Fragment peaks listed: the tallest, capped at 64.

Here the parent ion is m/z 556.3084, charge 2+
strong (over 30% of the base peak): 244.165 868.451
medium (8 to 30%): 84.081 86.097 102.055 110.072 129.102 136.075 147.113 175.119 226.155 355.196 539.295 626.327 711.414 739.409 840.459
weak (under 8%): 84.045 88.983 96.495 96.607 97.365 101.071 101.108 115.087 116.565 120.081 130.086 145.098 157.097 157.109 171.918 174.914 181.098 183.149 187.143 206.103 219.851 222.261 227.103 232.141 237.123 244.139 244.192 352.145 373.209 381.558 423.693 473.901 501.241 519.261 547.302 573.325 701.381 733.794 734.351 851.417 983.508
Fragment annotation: 84.045 [E-H2O immonium]; 84.081 [K-NH3 immonium]; 86.097 [L/I immonium]; 101.108 [K immonium]; 102.055 [E immonium]; 129.102 [y1-H2O]; 130.086 [y1-NH3]; 147.113 [y1]; 226.155 [y2-H2O]; 227.103 [EP internal]; 244.165 [y2]; 355.196 [y3-H2O]; 373.209 [y3]; 539.295 [b5]; 547.302 [p-H2O++]; 573.325 [y5]; 626.327 [b6]; 711.414 [a7]; 739.409 [b7]; 840.459 [a8]; 868.451 [b8]
Match: RLGPDSIEPK
Assignment confidence: firm, 99%
Close rivals: nothing close
Mods: none
Chemical formula: C48H82N14O16
Intensity explained: 80%
Cleavages seen: 5 of 9
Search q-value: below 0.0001
From protein: Energy-dependent translational throttle protein EttA (ettA, A1B3K6)
Protein positions: 533-542
Organism: Paracoccus denitrificans
Observed mass: 1110.602 Da

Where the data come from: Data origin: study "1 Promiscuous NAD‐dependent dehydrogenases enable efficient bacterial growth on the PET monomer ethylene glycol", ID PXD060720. Sample from Paracoccus denitrificans SD1. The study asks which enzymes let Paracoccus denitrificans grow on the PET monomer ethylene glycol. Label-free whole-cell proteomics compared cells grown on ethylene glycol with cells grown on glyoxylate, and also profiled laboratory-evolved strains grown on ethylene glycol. Experimental condition: material: cells. Protease used: trypsin. Acquisition: HCD on Orbitrap Exploris 480.